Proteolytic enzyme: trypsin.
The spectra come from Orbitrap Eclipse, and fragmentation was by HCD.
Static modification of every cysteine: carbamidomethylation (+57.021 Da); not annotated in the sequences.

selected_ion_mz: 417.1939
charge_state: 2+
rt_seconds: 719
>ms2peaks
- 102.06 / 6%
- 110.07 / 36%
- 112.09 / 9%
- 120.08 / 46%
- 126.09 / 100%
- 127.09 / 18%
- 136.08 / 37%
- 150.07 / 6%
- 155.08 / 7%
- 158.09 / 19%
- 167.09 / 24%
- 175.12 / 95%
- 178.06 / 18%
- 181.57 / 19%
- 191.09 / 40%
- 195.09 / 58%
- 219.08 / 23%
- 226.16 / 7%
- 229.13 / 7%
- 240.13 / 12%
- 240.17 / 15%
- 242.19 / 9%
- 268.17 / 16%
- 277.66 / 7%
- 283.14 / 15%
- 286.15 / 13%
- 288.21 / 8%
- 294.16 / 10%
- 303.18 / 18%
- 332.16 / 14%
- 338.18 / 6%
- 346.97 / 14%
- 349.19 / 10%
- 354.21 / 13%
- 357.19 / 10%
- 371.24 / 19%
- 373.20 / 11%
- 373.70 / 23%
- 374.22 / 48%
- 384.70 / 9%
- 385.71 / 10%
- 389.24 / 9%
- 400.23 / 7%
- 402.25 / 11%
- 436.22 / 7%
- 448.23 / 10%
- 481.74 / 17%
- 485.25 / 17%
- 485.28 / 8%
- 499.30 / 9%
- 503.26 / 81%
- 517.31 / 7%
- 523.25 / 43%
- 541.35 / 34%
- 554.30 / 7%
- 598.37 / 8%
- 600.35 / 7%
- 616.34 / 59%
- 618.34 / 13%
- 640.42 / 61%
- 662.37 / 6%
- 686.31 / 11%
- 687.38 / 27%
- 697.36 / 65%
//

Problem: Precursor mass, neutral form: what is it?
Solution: 832.373 Da, which is the difference m/z − 1.00728 multiplied by 2.

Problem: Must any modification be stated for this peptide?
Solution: No modification to report.

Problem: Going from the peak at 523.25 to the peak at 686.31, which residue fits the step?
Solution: For a gap of 163.06, the match is tyrosine (Y), with residue mass 163.06.

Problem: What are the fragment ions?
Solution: y1 +R = 175.12, y3 +SS = 349.19, y4 +S = 436.22, y5 +S = 523.25, y6 +Y = 686.31, y1-NH3 = 158.09, a2 = 283.14, R-NH3 immonium = 112.09, F immonium = 120.08, Y immonium = 136.08

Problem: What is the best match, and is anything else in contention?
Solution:
  FYSSSSR (almost certain, 99%)

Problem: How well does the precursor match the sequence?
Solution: The calculated value is m/z 417.1930, and the resulting error is +2.1 ppm.